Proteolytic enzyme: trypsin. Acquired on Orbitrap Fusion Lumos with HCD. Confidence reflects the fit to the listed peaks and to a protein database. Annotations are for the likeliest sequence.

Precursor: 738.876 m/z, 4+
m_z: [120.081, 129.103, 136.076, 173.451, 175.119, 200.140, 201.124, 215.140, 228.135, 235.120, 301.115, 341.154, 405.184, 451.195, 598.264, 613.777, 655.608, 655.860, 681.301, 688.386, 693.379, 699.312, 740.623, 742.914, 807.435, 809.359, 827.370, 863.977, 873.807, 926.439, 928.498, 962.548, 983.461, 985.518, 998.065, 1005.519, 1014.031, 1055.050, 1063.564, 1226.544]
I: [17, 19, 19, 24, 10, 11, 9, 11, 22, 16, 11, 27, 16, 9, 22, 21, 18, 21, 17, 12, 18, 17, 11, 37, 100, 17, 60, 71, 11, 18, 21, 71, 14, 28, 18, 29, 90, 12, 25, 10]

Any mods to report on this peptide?
The answer is no.

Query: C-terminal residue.
Arginine, i.e. R.

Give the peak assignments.
| m/z | ion |
|---|---|
| 175.119 | y1 +R |
| 688.386 | y5 |
| 693.379 | y11++ |
| 742.914 | y12++ +V |
| 807.435 | y13++ +E |
| 863.977 | y14++ +I |
| 928.498 | y15++ +E |
| 985.518 | y16++ +N |
| 1014.031 | y17++ +G |
| 1063.564 | y18++ +V |
| 235.120 | b2 +HP |
| 451.195 | b4 +SE |
| 598.264 | b5 +F |
| 699.312 | b6 +T |
| 827.370 | b7 +Q |
| 926.439 | b8 +V |
| 983.461 | b9 +G |
| 1226.544 | b11 +NE |
| 613.777 | b11++ |
| 1005.519 | y17-NH3++ |
| 1055.050 | y18-NH3++ |
| 681.301 | b6-H2O |
| 341.154 | b6-H2O++ |
| 809.359 | b7-H2O |
| 405.184 | b7-H2O++ |
| 200.140 | internal QV-CO |
| 228.135 | internal QV |
| 301.115 | internal GNE |
| 120.081 | immonium F |

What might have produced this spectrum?
HPSEFTQVGNEIEVQVLEIDKDNRR
Estimated confidence: 99%